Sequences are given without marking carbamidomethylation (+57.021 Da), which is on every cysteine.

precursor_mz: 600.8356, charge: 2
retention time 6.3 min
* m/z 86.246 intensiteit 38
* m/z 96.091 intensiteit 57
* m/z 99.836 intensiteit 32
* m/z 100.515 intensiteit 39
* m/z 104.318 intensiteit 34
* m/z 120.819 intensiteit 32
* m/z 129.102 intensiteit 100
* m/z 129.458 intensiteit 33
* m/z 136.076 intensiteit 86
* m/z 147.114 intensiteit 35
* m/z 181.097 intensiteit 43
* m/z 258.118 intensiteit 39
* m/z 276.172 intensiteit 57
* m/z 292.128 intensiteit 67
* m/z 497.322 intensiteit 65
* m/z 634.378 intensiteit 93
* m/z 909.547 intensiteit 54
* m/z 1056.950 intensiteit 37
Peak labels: 147.114 -> y(1) +K, 497.322 -> y(4) +PRP, 634.378 -> y(5) +H, 909.547 -> y(7) +FK, 292.128 -> b(2) +YQ, 129.102 -> y(1)-18, 276.172 -> int(FK), 136.076 -> imm. Y
Peptide: YQFKHPRPK
Match probability: 0.99
PTMs: none
Share of listed intensity explained: 59%
Bond coverage: 4 of 8
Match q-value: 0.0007
Source protein: 1,4-alpha-glucan-branching enzyme (ASPBRDRAFT_165825, A0A1L9UZT2)
Position in protein: 175-183
Taxon: Aspergillus brasiliensis
Measured neutral mass: 1199.657 Da
Order not fixed by the main ion series: Y1-Q2, F3-K4, P6-P8

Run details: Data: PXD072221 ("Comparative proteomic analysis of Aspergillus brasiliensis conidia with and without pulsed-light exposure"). The sample derives from Aspergillus brasiliensis CBS 101740. Experimental condition: strain: CBS 101740; material: conidia; treatment: pulsed light; dose: 1.24 J/cm2. enzyme=trypsin. Instrument | Q Exactive HF.